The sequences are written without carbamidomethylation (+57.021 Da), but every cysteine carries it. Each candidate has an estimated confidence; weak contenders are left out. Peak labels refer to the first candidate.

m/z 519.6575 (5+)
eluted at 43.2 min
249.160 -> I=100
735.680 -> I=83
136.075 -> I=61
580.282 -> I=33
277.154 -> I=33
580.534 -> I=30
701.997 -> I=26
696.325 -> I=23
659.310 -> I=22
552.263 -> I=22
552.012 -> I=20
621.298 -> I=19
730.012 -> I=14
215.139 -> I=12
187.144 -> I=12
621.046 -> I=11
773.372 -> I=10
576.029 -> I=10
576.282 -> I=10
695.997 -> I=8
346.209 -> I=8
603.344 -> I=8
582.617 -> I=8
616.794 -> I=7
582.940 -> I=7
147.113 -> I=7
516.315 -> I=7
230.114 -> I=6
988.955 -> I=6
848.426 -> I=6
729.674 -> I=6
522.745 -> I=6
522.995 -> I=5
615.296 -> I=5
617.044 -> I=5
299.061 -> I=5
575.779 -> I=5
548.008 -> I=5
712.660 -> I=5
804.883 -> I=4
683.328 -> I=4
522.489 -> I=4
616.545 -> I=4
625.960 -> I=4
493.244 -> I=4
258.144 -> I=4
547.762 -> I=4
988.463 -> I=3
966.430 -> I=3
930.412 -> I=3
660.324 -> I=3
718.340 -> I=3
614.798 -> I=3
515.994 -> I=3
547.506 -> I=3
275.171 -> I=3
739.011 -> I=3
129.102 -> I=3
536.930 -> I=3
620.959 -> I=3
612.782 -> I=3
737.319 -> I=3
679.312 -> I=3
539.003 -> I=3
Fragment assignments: y1 +K (147.113) | y2 +Q (275.171) | y3 +A (346.209) | y5 +GI (516.315) | y6 +S (603.344) | y9 +GGM (848.426) | y10^2 +H (493.244) | y12^2 +GW (614.798) | y13^2 +H (683.328) | y16^2 +SGV (804.883) | y16^3 (536.930) | y17^3 +H (582.617) | y19^2 +TE (988.463) | y19^3 (659.310) | y20^3 +Q (701.997) | y21^3 +T (735.680) | y22^3 +I (773.372) | b2 +LY (277.154) | b15^3 (582.940) | b17^3 +GG (620.959) | b20^3 +MSG (712.660) | y1-H2O (129.102) | y2-NH3 (258.144) | a2 (249.160) | int. IT-CO (187.144) | int. IT (215.139) | int. TQ (230.114) | imm Y (136.075)
Candidate peptides:
* LYITQTEHSGVHGWHGGMSGIAQK, probability 0.99
Chemical formula: C114H172N34O34S; Precursor error: +0.6 ppm; Share of listed intensity explained: 60%; Bonds covered: 17 of 23

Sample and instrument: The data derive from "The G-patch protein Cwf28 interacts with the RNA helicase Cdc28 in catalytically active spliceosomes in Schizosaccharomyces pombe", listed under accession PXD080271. The sample material stems from Schizosaccharomyces pombe. Conditions of this sample: strain: h- cwf28-TAP::KanMX4; genotype: Cwf28 C-terminally TAP-tagged; material: tandem affinity purification eluate from cells; treatment: bait: Cwf28-TAP; medium: YE + 5S, 32 °C; extract: tandem affinity purification, tryptic digest. Enzyme used for proteolysis: trypsin. The spectra come from LTQ Orbitrap Elite, and fragmentation was by HCD.